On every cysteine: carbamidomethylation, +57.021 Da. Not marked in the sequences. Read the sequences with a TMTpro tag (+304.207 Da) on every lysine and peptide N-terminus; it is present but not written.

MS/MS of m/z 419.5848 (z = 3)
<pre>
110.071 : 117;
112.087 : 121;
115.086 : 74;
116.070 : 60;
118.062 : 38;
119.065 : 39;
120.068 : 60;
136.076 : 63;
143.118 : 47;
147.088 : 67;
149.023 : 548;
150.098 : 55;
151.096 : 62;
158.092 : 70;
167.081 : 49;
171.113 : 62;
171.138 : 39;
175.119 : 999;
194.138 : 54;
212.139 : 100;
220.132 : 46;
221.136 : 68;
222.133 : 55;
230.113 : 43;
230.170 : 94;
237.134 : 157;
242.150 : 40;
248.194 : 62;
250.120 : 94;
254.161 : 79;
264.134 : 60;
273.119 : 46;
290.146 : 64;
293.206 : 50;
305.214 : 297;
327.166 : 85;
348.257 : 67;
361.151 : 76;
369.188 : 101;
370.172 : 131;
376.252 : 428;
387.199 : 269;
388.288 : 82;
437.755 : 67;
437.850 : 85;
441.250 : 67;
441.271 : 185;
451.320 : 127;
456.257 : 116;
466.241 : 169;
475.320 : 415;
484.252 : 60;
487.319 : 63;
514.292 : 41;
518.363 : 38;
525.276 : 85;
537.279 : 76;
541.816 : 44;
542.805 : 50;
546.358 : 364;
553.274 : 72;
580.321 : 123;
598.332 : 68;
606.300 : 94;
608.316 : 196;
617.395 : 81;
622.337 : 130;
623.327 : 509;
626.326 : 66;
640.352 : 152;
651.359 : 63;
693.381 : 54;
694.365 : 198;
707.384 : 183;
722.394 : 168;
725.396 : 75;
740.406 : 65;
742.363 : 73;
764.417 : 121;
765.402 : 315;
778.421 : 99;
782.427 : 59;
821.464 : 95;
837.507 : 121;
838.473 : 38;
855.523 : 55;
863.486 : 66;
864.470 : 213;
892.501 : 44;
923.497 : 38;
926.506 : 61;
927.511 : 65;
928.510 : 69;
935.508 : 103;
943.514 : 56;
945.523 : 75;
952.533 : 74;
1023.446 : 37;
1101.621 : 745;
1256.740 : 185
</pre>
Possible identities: {"AVAAPRPDR": "99%"}
Formula: C48[13C]7H94N16[15N]2O15; Matched intensity: 48%; Cleavages seen: 7 of 8; Protein match: Cold shock domain-containing protein E1 (Csde1, Q91W50)
Explained peaks:
mz,ion
112.09,imm(R-NH3)
143.12,internal VA-CO
158.09,y1-NH3
171.11,internal VA
175.12,y1
242.15,internal VAA
254.16,internal PR
273.12,y2-NH3
290.15,y2
305.21,whole tag
348.26,a1
369.19,y3-H2O
370.17,y3-NH3
376.25,b1
387.20,y3
441.25,y8^2
466.24,internal PRPD
475.32,b2
518.36,a3
541.82,b8^2
546.36,b3
617.40,b4
622.34,y5-H2O
623.33,y5-NH3
640.35,y5
693.38,y6-H2O
694.37,y6-NH3
764.42,y7-H2O
765.40,y7-NH3
782.43,y7
863.49,y8-H2O
864.47,y8-NH3
1256.74,precursor

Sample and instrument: The biological material was derived from Mus musculus. Recorded for this sample: material: chondrocytes; extract: phosphopeptide enriched (Fe-NTA); fraction: 12. enzyme=trypsin. Instrument | Orbitrap Fusion Lumos.